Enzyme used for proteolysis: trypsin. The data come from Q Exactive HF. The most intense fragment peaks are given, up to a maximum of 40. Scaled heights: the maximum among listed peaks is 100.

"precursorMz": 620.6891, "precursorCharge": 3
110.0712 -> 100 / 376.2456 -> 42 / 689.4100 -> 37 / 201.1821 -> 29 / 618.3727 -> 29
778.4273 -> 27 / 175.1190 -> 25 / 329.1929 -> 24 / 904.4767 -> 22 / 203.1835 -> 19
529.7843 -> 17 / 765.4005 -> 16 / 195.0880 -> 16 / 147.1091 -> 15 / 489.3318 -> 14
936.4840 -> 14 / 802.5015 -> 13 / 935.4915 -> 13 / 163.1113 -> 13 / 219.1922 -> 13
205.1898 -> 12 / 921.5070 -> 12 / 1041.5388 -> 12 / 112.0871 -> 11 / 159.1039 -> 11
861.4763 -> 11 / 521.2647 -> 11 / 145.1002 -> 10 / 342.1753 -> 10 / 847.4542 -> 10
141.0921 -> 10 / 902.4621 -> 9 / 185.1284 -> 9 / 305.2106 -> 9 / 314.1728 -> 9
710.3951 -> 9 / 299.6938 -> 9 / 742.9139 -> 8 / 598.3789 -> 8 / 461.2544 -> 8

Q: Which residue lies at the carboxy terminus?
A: Arginine, symbol R.

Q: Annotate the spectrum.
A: 110.0712 immonium H; 376.2456 b1; 689.4100 b4; 618.3727 b3; 175.1190 y1; 329.1929 y3; 904.4767 y8-NH3; 529.7843 y9 2+; 195.0880 internal HG; 489.3318 b2; 802.5015 b5; 921.5070 y8; 1041.5388 y9-NH3; 112.0871 immonium R-NH3; 521.2647 y9-NH3 2+; 847.4542 y7-NH3; 185.1284 internal AL; 305.2106 tag ion; 314.1728 internal IEA; 710.3951 y6-NH3; 299.6938 y5 2+; 742.9139 y13 2+; 598.3789 y5; 461.2544 y8 2+

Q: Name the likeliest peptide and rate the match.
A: (itraq8)-AIEALHGHELRPGR (firm, 99%)

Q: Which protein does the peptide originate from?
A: RNA-binding protein 14 (A0A8C2RHH5), residues 51 to 64 (other genes whose proteins hold it: 6).

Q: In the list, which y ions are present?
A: y1, y3, y5, y8, y9 and y13.

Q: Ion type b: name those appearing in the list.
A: b1, b2, b3, b4 and b5.